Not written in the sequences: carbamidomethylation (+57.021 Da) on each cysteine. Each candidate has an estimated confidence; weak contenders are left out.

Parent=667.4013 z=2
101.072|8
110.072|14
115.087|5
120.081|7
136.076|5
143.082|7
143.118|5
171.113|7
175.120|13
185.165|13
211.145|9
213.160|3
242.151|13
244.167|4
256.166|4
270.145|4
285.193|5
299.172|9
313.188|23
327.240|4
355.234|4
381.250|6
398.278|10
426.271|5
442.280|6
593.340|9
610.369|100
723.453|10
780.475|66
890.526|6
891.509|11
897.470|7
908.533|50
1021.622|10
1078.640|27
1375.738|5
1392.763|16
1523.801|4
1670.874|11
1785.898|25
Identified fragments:
- 175.120: y1+
- 442.280: y4+
- 610.369: y6+
- 723.453: y7+
- 780.475: y8+
- 908.533: y9+
- 1021.622: y10+
- 1078.640: y11+
- 143.082: b2+
- 256.166: b3+
- 313.188: b4+
- 426.271: b5+
- 891.509: y9-NH3+
- 593.340: b7-H2O+
- 115.087: a2+
- 285.193: a4+
- 398.278: a5+
- 143.118: int. LG-CO
- 171.113: int. LG
- 211.145: int. LP
- 242.151: int. LQ
- 299.172: int. GLQ
- 355.234: int. ALGL
- 101.072: Imm-Q
Putative peptide: AALGLQGLPAGPLR (99%)
Molecular formula: C60H104N18O16 | Calculated monoisotopic mass: 1332.7878 Da | Mass error: +0.2 ppm | Bond coverage: 9 of 13 | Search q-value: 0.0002 | From protein: 4-hydroxy-tetrahydrodipicolinate synthase (dapA2, A0ABY3YXS4) | Residues: 261-274 | Residues the ladder does not order: P9-A10, G11-L13

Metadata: Organism(s): Streptomyces rimosus subsp. rimosus. Experimental condition: material: cells. Digestion: trypsin. Instrument = Q Exactive HF. Note that fragments of known charge are reported as if singly charged.